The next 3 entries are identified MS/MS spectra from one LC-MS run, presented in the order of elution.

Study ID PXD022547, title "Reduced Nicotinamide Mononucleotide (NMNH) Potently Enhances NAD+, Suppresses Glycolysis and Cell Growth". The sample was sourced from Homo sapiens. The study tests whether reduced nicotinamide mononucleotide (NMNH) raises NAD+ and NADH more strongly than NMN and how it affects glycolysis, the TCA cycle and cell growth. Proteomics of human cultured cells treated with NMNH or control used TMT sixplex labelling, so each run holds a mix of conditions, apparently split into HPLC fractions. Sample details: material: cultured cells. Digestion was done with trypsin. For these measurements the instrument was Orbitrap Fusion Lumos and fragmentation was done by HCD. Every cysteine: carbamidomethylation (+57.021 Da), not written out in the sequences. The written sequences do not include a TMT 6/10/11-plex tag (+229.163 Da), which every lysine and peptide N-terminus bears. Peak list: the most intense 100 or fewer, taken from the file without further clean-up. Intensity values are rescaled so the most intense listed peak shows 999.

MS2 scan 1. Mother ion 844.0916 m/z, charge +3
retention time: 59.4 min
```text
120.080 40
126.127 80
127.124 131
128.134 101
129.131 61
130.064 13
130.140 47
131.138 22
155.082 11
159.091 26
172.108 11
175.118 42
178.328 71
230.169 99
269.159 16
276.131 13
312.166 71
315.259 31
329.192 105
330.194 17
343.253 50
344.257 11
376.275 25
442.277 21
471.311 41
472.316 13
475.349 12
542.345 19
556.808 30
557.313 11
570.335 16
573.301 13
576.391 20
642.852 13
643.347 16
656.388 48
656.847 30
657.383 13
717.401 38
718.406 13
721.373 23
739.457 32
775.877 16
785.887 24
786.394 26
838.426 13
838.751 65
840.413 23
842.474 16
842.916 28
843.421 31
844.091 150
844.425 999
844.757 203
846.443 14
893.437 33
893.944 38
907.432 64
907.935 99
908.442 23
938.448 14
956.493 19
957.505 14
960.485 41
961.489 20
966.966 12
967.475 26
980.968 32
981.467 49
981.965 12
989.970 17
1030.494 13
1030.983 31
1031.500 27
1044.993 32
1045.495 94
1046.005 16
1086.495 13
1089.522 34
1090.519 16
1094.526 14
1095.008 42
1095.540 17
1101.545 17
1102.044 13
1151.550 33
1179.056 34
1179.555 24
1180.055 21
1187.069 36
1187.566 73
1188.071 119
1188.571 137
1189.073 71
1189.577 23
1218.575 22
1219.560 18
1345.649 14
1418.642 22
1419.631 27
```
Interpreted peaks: Imm-F (120.080), tag reporter (126.127), tag reporter (127.124), tag reporter (128.134), tag reporter (129.131), tag reporter (130.140), tag reporter (131.138), int PG (155.082), Imm-W (159.091), y1+ (175.118), whole tag (230.169), int FQ (276.131), y3-NH3+ (312.166), a1+ (315.259), y3+ (329.192), y3+ M+1 (330.194), b1+ (343.253), b1+ M+1 (344.257), y4+ (442.277), b2+ (471.311), b2+ M+1 (472.316), b3+ (542.345), b7++ (556.808), b7++ M+1 (557.313), y5+ (570.335), b4+ (656.388), b9++ (656.847), y6+ (717.401), y6+ M+1 (718.406), b10++ (721.373), b11++ (785.887), b11++ M+1 (786.394), precursor-NH3+++ (838.426), b5+ (842.474), precursor+++ (844.091), y7+ (846.443), b13++ (907.432), b13++ M+1 (907.935), b13++ M+2 (908.442), b6+ (956.493), b6+ M+1 (957.505), y8+ (960.485), y8+ M+1 (961.489), b14++ (980.968), b14++ M+1 (981.467), b14++ M+2 (981.965), y17++ (1030.494), b15++ (1044.993), y9+ (1089.522), y9+ M+1 (1090.519), y18++ (1094.526), b16++ (1101.545), b16++ M+1 (1102.044), y10+ (1218.575), y12+ (1418.642)
Interpretation: LQANWNRAEEENEFQIPGR
P(correct): 0.99
Other possibilities: none in contention

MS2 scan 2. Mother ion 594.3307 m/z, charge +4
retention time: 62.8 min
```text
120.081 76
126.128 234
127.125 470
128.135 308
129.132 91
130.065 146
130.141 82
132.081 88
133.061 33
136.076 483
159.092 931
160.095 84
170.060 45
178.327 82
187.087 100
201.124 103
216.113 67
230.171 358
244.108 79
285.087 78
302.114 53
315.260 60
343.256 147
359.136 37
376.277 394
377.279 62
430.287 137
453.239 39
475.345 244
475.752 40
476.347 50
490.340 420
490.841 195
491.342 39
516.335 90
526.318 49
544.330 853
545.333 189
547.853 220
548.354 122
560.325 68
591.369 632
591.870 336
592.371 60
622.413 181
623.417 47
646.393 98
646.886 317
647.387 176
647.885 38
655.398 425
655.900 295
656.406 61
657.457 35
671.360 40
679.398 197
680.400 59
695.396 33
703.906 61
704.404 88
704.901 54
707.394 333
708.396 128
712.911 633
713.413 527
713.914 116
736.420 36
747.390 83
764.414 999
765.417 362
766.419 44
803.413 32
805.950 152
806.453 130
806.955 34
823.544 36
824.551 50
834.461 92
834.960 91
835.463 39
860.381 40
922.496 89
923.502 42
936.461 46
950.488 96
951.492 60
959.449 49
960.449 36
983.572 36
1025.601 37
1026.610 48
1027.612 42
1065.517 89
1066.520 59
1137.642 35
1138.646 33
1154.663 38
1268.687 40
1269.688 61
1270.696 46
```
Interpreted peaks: Imm-F (120.081), tag reporter (126.128), tag reporter (127.125), tag reporter (128.135), tag reporter (129.132), tag reporter (130.141), Imm-Y (136.076), Imm-W (159.092), Imm-W M+1 (160.095), int GW-CO (216.113), whole tag (230.171), int GW (244.108), int WD (302.114), a1+ (315.260), b1+ (343.256), int GWD (359.136), y1+ (376.277), y1+ M+1 (377.279), b2+ (430.287), y2+ (475.345), y2+ M+1 (476.347), y4++ (490.340), y4++ M+1 (490.841), y4++ M+2 (491.342), a3+ (516.335), b3-H2O+ (526.318), b3+ (544.330), b3+ M+1 (545.333), y5++ (547.853), y5++ M+1 (548.354), int SDK (560.325), y6++ (591.369), y6++ M+1 (591.870), y6++ M+2 (592.371), y3+ (622.413), y3+ M+1 (623.417), y7-H2O++ (646.393), y7-NH3++ (646.886), y7-NH3++ M+1 (647.387), y7-NH3++ M+2 (647.885), y7++ (655.398), y7++ M+1 (655.900), y7++ M+2 (656.406), a4+ (679.398), a4+ M+1 (680.400), y8-H2O++ (703.906), y8-NH3++ (704.404), y8-NH3++ M+1 (704.901), b4+ (707.394), b4+ M+1 (708.396), y8++ (712.911), y8++ M+1 (713.413), y8++ M+2 (713.914), a5+ (736.420), b5-NH3+ (747.390), b5+ (764.414), b5+ M+1 (765.417), b5+ M+2 (766.419), y9++ (805.950), y9++ M+1 (806.453), y9++ M+2 (806.955), y10++ (834.461), y10++ M+1 (834.960), y10++ M+2 (835.463), a6+ (922.496), a6+ M+1 (923.502), b6+ (950.488), b6+ M+1 (951.492), b7+ (1065.517), b7+ M+1 (1066.520)
Interpretation: ISNYGWDQSDKFVK
P(correct): 0.99
Other possibilities: none in contention

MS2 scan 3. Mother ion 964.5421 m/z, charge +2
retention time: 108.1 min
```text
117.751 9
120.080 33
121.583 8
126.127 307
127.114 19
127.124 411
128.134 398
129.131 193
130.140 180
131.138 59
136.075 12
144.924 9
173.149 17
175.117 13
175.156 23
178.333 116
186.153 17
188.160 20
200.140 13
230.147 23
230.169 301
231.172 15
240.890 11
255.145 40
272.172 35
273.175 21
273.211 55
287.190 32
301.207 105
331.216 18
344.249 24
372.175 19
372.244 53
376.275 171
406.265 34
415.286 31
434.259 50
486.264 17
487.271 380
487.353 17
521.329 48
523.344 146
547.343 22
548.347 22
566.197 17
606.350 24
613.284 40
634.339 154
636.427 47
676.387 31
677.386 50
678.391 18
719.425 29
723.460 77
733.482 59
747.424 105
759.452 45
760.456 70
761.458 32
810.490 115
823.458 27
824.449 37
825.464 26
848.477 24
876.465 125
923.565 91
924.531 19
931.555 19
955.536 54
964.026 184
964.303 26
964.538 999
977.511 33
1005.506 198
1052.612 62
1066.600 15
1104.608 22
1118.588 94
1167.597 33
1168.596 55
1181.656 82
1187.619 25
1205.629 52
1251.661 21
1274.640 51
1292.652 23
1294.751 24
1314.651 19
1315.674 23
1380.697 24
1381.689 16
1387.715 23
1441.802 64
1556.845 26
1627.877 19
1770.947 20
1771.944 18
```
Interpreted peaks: Imm-F (120.080), tag reporter (126.127), tag reporter (127.124), tag reporter (128.134), tag reporter (129.131), tag reporter (130.140), tag reporter (131.138), whole tag (230.169), whole tag M+1 (231.172), a1+ (273.211), b1+ (301.207), a2+ (344.249), int IEE (372.175), b2+ (372.244), y1+ (376.275), b3+ (487.271), y2+ (523.344), b4+ (634.339), y3+ (636.427), a5+ (719.425), y4+ (723.460), b5+ (747.424), y5+ (810.490), b6+ (876.465), y6+ (923.565), precursor-H2O++ (955.536), precursor++ (964.538), a7+ (977.511), b7+ (1005.506), y7+ (1052.612), b8+ (1118.588), y8+ (1181.656), b9-H2O+ (1187.619), b9+ (1205.629), b10-H2O+ (1274.640), b10+ (1292.652), y9+ (1294.751), b11-H2O+ (1387.715), y10+ (1441.802), y11+ (1556.845), y12+ (1627.877)
Interpretation: AADFIEELSSLFK
P(correct): 0.99
Other possibilities: none in contention
Likely also present: GFLEFVEDFIQVPR/2 at m/z 963.02, with y1+ (175.117), y2+ (272.172), b2+ (434.259), b3+ (547.343), b4+ (676.387), y6+ (759.452), b5+ (823.458)